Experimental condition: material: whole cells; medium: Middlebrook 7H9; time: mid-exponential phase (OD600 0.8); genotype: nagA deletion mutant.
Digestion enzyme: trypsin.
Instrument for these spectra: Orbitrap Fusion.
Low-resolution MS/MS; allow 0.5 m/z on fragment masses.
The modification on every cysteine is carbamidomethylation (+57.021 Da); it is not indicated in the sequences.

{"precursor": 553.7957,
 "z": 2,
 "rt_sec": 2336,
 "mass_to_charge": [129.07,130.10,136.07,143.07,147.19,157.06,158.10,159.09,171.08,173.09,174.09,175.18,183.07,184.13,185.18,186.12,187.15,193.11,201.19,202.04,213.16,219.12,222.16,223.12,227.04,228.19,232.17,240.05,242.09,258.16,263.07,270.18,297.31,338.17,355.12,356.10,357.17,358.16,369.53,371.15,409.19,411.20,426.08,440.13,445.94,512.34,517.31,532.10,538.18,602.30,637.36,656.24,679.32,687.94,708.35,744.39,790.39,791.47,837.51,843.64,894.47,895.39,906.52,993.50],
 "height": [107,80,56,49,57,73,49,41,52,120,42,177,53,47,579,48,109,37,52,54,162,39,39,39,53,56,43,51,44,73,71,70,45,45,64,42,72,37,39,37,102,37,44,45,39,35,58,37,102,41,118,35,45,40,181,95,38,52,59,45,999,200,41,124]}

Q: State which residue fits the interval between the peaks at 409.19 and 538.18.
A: Gap 128.99: glutamate (E), residue mass 129.04.

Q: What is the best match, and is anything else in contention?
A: LVGEAVEAYR
Confidence in the match: 0.99

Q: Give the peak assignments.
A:
ion	m/z
y(1)	175.18
y(2)	338.17
y(3)	409.19
y(4)	538.18
y(5)	637.36
y(6)	708.35
y(8)	894.47
y(9)	993.50
b(2)	213.16
b(3)	270.18
y(1)-H2O	157.06
a(2)	185.18
a(4)	371.15
immonium Y	136.07
y(8) isotope	895.39